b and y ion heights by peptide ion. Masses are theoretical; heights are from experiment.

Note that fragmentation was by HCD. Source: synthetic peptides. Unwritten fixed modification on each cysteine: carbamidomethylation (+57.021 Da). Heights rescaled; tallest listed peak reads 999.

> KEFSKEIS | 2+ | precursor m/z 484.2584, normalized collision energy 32
839.415(999) [y7]
749.383(999) [b6]
710.372(912) [y6]
620.340(608) [b5]
563.304(391) [y5]
492.245(912) [b4]
431.737(869) [b7^2]
405.213(825) [b3]
375.195(565) [b6^2]
348.177(87) [y3]
258.145(391) [b2]
219.134(304) [y2]
106.050(869) [y1]

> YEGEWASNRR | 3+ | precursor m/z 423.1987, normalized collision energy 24
552.763(500) [y9^2]
488.241(999) [y8^2]
459.731(20) [y7^2]
395.209(80) [y6^2]
302.170(20) [y5^2]
293.113(80) [b2]

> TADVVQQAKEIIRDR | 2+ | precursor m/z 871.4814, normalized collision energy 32
1567.844(500) [b14]
785.439(125) [y13^2]
727.926(999) [y12^2]
387.187(250) [b4]
288.119(250) [b3]
175.119(874) [y1]

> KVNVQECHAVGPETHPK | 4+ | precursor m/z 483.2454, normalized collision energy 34
935.495(121) [y9]
858.414(189) [b7]
765.389(258) [y7]
745.346(103) [y13^2]
724.851(86) [b13^2]
708.367(172) [y6]
616.796(103) [y11^2]
611.803(809) [b11^2]
611.315(379) [y5]
595.290(86) [b16^3]
583.293(121) [b10^2]
536.780(86) [y10^2]
533.759(431) [b9^2]
498.240(482) [b8^2]
482.272(396) [y4]
441.282(121) [b4]
383.198(155) [y7^2]
381.224(172) [y3]
354.687(344) [y6^2]
342.214(103) [b3]
244.166(999) [y2]
241.640(121) [y4^2]
228.171(69) [b2]
147.113(534) [y1]

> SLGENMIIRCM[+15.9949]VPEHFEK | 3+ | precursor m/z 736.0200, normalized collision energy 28
1003.468(999) [y16^2]
974.958(111) [y15^2]
965.952(55) [b16^2]
910.436(296) [y14^2]
853.415(166) [y13^2]
787.895(222) [y12^2]
786.378(222) [y6]
731.352(222) [y11^2]
689.325(19) [y5]
674.810(148) [y10^2]
661.307(37) [b11^2]
632.271(19) [b6]
560.283(74) [y4]
501.230(19) [b5]
423.224(74) [y3]
393.693(37) [y6^2]
387.187(37) [b4]
258.145(111) [b3]
201.123(259) [b2]
147.113(74) [y1]